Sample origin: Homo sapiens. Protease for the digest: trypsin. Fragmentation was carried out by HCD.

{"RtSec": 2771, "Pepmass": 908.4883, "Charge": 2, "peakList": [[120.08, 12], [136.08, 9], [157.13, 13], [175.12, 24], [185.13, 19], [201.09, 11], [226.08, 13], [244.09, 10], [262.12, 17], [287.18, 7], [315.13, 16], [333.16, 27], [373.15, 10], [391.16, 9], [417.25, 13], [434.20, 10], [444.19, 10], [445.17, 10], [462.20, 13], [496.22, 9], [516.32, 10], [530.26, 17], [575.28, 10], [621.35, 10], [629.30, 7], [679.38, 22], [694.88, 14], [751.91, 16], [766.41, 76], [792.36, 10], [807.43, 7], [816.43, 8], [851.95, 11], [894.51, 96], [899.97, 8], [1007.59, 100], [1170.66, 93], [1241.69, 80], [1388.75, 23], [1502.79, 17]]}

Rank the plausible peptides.
IAENFAYIKSYVLER
Estimated confidence: confident

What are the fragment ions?
  120.08 imm(F)
  136.08 imm(Y)
  157.13 a2
  175.12 y1
  185.13 b2
  201.09 int. AE
  226.08 int. EN-H2O
  244.09 int. EN
  262.12 int. NF
  315.13 int. AEN
  333.16 int. NFA
  373.15 int. ENF-H2O
  391.16 int. ENF
  417.25 y3
  462.20 int. AENF
  496.22 int. NFAY
  516.32 y4
  575.28 b5
  621.35 y10^2
  629.30 b6-NH3
  679.38 y5
  694.88 y11^2
  751.91 y12^2
  766.41 y6
  792.36 b7-NH3
  807.43 y13-H2O^2
  816.43 y13^2
  851.95 y14^2
  894.51 y7
  899.97 precursor-NH3^2
  1007.59 y8
  1170.66 y9
  1241.69 y10
  1388.75 y11

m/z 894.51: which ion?
That's y7 at m/z 894.51, in other words the last 7 residues (KSYVLER), charge 1+.

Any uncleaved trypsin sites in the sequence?
1: after K9.

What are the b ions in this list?
b2 and b5.

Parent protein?
Cytochrome P450 2C18 (CYP2C18, P33260), residues 233 to 247.